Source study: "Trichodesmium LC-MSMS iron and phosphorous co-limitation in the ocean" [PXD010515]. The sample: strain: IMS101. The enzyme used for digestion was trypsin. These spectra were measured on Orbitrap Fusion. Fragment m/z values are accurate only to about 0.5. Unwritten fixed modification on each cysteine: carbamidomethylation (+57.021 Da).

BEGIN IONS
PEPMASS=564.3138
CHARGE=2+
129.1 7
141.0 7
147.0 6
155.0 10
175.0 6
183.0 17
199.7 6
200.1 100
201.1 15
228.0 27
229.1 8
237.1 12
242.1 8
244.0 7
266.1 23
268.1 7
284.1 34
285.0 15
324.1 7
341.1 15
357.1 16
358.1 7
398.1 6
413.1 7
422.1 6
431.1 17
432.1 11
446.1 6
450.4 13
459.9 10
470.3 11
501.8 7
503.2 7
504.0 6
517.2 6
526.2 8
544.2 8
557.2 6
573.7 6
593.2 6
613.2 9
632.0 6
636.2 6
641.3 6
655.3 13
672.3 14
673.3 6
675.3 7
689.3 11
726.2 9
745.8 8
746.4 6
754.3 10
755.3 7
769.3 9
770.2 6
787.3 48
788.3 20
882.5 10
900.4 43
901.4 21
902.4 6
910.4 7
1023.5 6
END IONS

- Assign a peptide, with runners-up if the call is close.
  NLLDQLFHK
Match probability: 99%
Competing matches: -

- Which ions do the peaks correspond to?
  {"129.1": "y1-H2O", "147.0": "y1", "200.1": "a2", "228.0": "b2", "266.1": "y2-H2O", "284.1": "y2", "324.1": "b3-NH3", "341.1": "b3", "413.1": "y3-H2O", "431.1": "y3", "526.2": "y4-H2O", "544.2": "y4", "655.3": "y5-NH3", "672.3": "y5", "673.3": "y5 isotope", "769.3": "y6-H2O", "770.2": "y6-H2O isotope", "787.3": "y6", "788.3": "y6 isotope", "882.5": "y7-H2O", "900.4": "y7", "901.4": "y7 isotope"}